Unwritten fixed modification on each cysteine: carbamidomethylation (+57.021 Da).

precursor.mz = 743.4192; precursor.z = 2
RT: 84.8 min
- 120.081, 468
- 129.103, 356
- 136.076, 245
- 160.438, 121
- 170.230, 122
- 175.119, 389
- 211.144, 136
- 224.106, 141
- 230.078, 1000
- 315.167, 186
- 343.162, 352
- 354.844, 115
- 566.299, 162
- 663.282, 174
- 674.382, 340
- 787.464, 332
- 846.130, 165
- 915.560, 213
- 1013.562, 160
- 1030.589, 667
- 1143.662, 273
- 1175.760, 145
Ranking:
#1 DNLIDKLSAVLER (99%)
Mods: none; Molecular formula: C64H112N18O22; Mass error: +2.7 ppm; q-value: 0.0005; Order not fixed by the main ion series: D1-N2, S8-E12
Assigned peaks:
  175.119 y1
  230.078 b2
  315.167 a3
  343.162 b3
  674.382 y6
  787.464 y7
  915.560 y8
  1013.562 y9-NH3
  1030.589 y9
  1143.662 y10

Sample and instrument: Proteins were digested with trypsin. Spectra were recorded on Q Exactive using HCD fragmentation.